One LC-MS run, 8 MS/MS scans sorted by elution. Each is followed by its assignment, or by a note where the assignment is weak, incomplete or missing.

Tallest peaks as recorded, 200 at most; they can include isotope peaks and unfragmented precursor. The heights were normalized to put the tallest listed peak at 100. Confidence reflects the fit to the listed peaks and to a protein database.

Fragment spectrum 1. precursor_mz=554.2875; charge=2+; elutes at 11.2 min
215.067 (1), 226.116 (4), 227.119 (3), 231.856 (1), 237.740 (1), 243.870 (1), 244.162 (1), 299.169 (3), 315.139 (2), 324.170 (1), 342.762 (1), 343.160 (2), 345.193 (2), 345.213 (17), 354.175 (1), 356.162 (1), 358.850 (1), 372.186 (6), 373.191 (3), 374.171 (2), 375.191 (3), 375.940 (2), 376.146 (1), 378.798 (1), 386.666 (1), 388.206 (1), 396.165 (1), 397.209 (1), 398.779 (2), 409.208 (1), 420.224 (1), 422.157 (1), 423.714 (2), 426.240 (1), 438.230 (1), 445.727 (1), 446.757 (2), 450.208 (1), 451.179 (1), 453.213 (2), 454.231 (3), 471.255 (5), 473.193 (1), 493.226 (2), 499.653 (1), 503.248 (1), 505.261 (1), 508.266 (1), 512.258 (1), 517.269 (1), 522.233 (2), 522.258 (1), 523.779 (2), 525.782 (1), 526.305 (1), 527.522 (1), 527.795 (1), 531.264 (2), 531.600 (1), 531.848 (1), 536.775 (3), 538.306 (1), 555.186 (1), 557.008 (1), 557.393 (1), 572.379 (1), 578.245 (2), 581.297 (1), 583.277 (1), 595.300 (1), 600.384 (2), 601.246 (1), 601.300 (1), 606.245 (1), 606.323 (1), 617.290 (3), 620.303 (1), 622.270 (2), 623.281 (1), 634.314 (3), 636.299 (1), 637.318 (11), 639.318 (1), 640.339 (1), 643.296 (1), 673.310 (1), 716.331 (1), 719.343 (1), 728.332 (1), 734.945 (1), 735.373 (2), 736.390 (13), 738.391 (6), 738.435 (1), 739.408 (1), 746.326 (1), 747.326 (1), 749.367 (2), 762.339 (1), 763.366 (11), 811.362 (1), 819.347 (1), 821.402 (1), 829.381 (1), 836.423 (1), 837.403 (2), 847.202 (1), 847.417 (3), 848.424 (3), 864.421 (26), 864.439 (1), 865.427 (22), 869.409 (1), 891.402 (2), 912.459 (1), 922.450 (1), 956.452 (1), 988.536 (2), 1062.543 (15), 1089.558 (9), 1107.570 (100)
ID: GK(cam)EVYETPK (fair, 70%)
Matched peaks: 226.116 (b2-NH3), 244.162 (y2), 345.213 (y3), 354.175 (b3-H2O), 372.186 (b3), 373.191 (b3 M+1), 454.231 (b4-NH3), 471.255 (b4), 493.226 (internal-VYET), 517.269 (y8-NH3²⁺), 525.782 (y8²⁺), 606.323 (a5), 617.290 (b5-NH3), 620.303 (y5-NH3), 634.314 (b5), 637.318 (y5), 736.390 (y6), 746.326 (b6-NH3), 747.326 (b6-NH3 M+1), 763.366 (b6), 847.417 (y7-H2O), 848.424 (y7-H2O M+1), 864.421 (b7), 865.427 (b7 M+1), 1107.570 (p)

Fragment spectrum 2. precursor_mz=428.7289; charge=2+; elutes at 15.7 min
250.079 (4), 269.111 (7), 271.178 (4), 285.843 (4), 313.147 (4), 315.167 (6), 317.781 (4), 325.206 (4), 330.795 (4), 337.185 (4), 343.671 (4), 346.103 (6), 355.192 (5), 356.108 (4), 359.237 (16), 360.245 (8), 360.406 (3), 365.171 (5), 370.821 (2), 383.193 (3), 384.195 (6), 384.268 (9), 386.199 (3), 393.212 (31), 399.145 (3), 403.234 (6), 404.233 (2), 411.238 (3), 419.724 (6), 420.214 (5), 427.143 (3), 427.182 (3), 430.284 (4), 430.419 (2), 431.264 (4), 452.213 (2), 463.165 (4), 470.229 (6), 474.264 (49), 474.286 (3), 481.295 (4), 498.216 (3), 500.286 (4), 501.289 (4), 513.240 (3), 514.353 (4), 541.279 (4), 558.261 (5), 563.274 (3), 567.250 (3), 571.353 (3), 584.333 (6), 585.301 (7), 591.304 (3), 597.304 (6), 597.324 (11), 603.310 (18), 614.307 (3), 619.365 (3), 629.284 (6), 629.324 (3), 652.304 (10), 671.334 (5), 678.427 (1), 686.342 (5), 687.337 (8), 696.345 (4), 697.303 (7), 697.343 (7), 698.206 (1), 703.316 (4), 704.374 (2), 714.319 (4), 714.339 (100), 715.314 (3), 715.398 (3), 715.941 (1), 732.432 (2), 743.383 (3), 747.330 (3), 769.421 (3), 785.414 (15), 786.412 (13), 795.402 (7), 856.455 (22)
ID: AVT(-h2o)EDAIR (good, 85%)
Matched peaks: 271.178 (y2-NH3), 343.671 (y6²⁺), 359.237 (y3), 383.193 (b4), 393.212 (y7²⁺), 399.145 (internal-T(-h2o)EDA), 419.724 (p-H2O²⁺), 420.214 (p-NH3²⁺), 427.182 (internal-VT(-h2o)ED), 474.264 (y4), 498.216 (b5), 585.301 (y5-H2O), 603.310 (y5), 686.342 (y6), 785.414 (y7), 786.412 (y7 M+1)

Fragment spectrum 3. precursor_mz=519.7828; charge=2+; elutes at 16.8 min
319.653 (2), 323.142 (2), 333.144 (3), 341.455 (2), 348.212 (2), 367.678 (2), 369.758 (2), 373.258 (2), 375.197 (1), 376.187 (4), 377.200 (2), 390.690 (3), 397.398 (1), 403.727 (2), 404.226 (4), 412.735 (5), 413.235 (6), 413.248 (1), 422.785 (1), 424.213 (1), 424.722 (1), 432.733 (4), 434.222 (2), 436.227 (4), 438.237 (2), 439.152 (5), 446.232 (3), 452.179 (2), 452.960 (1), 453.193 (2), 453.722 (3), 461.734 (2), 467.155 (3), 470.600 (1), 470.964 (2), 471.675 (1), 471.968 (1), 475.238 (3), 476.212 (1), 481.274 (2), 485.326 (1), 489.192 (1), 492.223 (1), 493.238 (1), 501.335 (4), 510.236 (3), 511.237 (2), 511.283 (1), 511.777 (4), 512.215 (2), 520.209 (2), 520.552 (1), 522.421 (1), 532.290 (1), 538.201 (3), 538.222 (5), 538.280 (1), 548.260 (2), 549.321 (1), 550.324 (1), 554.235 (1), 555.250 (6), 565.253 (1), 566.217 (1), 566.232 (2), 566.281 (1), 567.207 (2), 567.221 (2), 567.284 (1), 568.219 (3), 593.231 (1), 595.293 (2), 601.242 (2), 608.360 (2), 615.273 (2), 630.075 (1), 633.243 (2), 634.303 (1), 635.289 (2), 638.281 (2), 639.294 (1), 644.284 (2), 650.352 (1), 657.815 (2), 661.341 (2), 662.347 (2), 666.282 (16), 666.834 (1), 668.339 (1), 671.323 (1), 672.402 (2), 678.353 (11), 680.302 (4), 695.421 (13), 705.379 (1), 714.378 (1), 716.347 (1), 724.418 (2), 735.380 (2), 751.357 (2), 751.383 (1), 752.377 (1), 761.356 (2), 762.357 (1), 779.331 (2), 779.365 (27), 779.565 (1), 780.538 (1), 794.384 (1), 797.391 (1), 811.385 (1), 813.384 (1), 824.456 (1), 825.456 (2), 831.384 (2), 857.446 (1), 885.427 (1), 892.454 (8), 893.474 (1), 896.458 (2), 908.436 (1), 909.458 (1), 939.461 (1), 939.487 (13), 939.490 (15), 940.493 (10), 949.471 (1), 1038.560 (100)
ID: VDEH(cam)QLIK (fair, 75%)
Matched peaks: 348.212 (y5²⁺), 403.727 (y6-H2O²⁺), 404.226 (y6-NH3²⁺), 412.735 (y6²⁺), 436.227 (internal-H(cam)QL), 461.734 (y7-NH3²⁺), 501.335 (y4), 538.222 (b4), 666.282 (b5), 695.421 (y5), 761.356 (b6-H2O), 762.357 (b6-H2O M+1), 779.365 (b6), 824.456 (y6), 892.454 (b7), 939.490 (y7), 940.493 (y7 M+1), 1038.560 (p)

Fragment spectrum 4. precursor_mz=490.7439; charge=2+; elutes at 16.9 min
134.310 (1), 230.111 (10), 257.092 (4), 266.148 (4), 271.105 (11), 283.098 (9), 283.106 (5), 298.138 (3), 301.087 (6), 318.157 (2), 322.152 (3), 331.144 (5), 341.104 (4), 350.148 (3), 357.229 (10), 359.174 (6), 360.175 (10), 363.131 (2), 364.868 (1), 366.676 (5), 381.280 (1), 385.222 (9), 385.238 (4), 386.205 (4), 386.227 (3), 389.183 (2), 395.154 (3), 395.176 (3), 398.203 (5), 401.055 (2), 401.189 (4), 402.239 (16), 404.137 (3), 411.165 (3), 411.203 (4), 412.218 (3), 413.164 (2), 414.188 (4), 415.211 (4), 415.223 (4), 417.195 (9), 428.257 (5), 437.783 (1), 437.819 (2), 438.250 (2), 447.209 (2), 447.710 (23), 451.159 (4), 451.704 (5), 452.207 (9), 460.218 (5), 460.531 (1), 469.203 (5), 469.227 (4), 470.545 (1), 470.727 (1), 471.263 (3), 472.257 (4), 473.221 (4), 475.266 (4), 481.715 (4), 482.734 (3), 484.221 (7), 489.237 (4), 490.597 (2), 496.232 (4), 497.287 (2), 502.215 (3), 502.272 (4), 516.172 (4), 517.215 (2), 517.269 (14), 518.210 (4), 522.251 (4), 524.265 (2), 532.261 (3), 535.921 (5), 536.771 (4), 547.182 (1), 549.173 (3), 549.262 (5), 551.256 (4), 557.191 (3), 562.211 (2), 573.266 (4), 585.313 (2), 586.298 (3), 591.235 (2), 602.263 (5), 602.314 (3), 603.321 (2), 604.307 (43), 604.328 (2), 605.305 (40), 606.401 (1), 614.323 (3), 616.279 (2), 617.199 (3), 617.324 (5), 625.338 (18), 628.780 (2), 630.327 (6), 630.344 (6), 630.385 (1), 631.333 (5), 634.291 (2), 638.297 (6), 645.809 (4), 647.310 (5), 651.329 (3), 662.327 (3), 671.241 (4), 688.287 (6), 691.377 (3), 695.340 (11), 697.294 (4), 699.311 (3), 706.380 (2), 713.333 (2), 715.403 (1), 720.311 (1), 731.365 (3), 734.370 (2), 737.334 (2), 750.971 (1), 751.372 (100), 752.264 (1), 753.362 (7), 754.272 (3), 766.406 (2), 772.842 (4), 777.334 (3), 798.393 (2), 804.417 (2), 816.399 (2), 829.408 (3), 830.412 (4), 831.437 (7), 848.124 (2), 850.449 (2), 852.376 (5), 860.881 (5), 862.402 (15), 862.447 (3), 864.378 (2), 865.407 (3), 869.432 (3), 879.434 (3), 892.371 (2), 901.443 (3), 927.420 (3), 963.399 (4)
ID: TQFSN(deam)NIR (firm, 98%)
Matched peaks: 230.111 (b2), 359.174 (b3-H2O), 385.222 (y3-NH3), 386.227 (y3-NH3 M+1), 402.239 (y3), 517.269 (y4), 562.211 (b5-NH3), 586.298 (y5-H2O), 604.307 (y5), 751.372 (y6), 862.402 (y7-NH3), 879.434 (y7)

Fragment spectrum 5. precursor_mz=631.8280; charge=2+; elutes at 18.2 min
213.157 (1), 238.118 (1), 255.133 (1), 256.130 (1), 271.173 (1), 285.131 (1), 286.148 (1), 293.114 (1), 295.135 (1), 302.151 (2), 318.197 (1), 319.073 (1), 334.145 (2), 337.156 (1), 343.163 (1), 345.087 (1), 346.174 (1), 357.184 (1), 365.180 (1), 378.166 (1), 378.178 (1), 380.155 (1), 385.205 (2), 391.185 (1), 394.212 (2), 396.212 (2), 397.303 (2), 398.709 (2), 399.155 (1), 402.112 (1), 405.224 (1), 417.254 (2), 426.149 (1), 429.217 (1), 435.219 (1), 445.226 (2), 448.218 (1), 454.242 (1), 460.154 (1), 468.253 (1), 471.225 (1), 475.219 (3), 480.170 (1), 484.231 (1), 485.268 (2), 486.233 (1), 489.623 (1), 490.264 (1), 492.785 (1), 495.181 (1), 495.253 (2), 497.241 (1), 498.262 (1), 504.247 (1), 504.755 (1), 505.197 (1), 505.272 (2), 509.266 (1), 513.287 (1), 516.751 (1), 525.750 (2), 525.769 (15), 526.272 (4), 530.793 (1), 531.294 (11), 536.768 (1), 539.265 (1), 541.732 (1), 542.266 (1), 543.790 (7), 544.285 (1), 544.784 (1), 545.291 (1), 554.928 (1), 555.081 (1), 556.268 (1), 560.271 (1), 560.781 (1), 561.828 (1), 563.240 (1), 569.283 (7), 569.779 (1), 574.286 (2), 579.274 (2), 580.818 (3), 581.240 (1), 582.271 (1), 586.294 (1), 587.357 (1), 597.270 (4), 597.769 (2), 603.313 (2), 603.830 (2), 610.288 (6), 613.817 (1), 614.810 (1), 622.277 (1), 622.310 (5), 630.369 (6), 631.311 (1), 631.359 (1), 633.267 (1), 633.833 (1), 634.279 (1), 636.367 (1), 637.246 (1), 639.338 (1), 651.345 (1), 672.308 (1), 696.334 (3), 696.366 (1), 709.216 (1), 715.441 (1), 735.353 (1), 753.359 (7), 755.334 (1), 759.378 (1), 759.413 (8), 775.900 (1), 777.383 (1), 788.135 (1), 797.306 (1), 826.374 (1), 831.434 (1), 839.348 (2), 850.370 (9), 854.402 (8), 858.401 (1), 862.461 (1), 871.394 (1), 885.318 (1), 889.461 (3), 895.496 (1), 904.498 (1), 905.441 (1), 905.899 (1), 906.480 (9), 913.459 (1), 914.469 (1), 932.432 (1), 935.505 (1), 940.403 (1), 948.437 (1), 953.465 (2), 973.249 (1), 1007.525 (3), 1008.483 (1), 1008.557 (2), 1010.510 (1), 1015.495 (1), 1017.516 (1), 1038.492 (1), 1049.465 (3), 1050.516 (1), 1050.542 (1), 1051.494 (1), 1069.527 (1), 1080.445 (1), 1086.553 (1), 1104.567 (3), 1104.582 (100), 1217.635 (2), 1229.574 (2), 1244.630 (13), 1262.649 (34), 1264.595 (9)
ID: GTPTFEVNGK(cam)R (fair, 70%)
Matched peaks: 238.118 (b3-H2O), 256.130 (b3), 343.163 (internal-EVN), 346.174 (internal-PTF), 378.166 (internal-TFE), 417.254 (y3), 445.226 (y7-NH3²⁺), 475.219 (internal-PTFE), 486.233 (b5-H2O), 495.253 (y8-H2O²⁺), 504.247 (b5), 513.287 (y4-H2O), 531.294 (y4), 543.790 (y9-H2O²⁺), 574.286 (internal-PTFEV), 603.313 (y10²⁺), 759.413 (y6), 889.461 (y7-NH3), 906.480 (y7), 1007.525 (y8), 1086.553 (y9-H2O), 1104.582 (y9), 1262.649 (p)

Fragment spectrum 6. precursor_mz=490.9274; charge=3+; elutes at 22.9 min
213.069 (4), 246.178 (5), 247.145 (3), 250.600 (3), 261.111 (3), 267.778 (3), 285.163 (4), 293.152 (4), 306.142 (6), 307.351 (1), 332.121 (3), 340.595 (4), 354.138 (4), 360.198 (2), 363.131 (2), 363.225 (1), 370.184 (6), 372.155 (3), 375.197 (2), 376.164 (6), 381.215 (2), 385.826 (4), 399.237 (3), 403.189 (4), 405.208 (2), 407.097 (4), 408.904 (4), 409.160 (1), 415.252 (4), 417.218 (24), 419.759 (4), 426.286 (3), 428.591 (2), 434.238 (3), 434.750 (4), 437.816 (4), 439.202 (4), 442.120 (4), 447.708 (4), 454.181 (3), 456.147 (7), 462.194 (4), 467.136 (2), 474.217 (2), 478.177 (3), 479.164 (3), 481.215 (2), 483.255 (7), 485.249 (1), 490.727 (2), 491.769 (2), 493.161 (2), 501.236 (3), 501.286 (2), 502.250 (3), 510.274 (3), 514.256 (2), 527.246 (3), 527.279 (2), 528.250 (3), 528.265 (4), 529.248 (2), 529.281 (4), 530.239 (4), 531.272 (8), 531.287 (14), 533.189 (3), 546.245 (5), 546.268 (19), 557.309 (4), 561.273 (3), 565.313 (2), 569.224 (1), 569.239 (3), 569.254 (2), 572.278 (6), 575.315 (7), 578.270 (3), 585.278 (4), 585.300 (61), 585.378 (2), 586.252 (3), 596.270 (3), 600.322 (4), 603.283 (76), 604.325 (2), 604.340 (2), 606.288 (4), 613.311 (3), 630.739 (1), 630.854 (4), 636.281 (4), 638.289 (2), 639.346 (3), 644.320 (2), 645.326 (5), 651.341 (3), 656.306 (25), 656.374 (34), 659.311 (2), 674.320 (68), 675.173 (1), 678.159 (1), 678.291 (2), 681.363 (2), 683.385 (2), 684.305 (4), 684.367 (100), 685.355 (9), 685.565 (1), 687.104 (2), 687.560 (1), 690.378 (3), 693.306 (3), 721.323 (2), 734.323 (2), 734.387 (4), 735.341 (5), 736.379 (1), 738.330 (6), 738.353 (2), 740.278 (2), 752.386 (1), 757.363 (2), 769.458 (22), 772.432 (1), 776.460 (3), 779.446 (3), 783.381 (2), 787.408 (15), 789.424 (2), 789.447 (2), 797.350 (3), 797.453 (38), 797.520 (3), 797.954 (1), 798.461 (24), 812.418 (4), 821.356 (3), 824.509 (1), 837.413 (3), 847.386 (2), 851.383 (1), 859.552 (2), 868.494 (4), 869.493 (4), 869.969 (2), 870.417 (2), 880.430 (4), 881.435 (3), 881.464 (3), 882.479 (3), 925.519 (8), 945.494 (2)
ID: RELEGVLAGEGQGR (firm, 99%)
Matched peaks: 293.152 (b5²⁺), 360.198 (y3), 372.155 (internal-GEGQ), 399.237 (b3), 417.218 (y4), 434.750 (b8²⁺), 485.249 (p-NH3³⁺), 510.274 (b4-H2O), 528.250 (y5-H2O), 528.265 (y11-NH3²⁺), 546.268 (y5), 557.309 (a5), 585.278 (y6-H2O), 585.300 (b5), 586.252 (y6-NH3), 603.283 (y6), 656.306 (y7-H2O), 656.374 (a6), 674.320 (y7), 684.367 (b6), 769.458 (a7), 779.446 (b7-H2O), 787.408 (y8), 797.453 (b7), 798.461 (b7 M+1), 868.494 (b8), 869.493 (b8 M+1), 925.519 (b9)

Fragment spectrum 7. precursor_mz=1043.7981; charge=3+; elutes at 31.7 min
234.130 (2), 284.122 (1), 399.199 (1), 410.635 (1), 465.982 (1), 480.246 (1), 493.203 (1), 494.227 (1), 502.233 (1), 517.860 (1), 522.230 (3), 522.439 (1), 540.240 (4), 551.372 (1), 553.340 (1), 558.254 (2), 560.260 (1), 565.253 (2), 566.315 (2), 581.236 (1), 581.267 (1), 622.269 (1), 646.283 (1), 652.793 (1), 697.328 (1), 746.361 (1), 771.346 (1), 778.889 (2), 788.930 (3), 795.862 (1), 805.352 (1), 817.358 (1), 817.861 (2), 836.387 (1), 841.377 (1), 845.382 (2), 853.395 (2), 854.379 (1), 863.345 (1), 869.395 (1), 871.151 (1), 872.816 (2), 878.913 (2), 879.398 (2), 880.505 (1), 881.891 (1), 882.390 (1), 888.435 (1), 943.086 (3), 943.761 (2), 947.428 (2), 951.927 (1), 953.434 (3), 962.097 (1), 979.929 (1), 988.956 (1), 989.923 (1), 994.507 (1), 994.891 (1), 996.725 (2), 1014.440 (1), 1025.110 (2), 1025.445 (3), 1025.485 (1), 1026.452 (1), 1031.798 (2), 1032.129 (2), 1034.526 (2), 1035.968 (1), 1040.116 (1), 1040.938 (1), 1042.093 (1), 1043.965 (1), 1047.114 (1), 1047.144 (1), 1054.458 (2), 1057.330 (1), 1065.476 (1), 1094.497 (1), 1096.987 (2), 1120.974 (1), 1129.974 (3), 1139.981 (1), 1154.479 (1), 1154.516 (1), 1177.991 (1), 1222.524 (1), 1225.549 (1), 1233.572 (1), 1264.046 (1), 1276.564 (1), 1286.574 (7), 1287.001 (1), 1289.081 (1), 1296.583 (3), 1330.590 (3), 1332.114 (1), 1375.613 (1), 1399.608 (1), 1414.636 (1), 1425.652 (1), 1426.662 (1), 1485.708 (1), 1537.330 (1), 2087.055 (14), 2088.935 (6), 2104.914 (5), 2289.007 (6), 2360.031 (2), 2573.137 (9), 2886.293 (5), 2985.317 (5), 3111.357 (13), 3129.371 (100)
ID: not identified

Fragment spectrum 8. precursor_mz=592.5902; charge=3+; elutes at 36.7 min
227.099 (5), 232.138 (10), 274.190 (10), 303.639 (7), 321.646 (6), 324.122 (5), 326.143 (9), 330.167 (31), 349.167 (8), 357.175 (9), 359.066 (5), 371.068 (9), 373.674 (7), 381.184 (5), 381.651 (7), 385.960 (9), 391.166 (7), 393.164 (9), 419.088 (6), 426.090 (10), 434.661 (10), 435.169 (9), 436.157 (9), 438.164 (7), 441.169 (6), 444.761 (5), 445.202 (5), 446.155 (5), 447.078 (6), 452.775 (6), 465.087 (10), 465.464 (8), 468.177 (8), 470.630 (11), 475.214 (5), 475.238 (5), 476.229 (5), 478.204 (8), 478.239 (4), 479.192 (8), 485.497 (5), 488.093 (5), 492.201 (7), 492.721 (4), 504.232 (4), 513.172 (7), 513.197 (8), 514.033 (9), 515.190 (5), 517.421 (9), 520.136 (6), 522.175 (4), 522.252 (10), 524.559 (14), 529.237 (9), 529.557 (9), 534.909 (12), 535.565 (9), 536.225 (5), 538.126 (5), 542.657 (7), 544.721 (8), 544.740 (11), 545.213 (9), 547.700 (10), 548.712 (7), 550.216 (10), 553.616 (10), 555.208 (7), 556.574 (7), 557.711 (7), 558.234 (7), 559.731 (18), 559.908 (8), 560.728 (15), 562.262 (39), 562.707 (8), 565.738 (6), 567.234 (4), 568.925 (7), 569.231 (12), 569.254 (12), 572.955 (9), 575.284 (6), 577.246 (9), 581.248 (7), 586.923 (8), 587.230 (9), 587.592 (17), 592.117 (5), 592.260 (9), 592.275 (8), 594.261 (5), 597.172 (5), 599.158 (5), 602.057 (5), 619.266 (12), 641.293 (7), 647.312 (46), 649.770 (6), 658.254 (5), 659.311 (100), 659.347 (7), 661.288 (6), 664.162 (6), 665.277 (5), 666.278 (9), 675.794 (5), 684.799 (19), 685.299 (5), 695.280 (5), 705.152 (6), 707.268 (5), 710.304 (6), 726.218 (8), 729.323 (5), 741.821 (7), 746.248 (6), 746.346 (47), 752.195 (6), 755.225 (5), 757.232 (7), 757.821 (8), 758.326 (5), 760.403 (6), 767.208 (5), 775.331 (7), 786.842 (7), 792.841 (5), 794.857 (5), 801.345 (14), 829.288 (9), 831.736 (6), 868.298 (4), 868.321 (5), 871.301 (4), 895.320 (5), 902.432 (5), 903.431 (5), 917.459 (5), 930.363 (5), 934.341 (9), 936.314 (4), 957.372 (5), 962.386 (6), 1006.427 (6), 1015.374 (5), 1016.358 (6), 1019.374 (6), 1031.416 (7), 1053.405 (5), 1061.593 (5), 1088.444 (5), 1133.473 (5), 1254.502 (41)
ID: SSSFLLADGVSPSNEGR with an iron(III) ion in place of three protons (+52.911 Da); the site is not settled (tentative, 40%)
Matched peaks: 232.138 (y2), 321.646 (y6-NH3²⁺), 373.674 (y7²⁺), 391.166 (b4-H2O), 522.252 (b5), 562.262 (y5), 641.293 (y6-H2O), 659.311 (y6), 729.323 (y7-NH3), 746.346 (y7), 757.821 (y14²⁺), 758.326 (y14²⁺ M+1), 792.841 (y15-NH3²⁺), 801.345 (y15²⁺), 902.432 (y9), 1254.502 (y12)

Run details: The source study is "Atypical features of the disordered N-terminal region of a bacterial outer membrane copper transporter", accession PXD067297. The material is from Caulobacter vibrioides NA1000. The sample: strain: NA1000; medium: PYE. Digestion: trypsin. Note that the instrument was timsTOF Pro.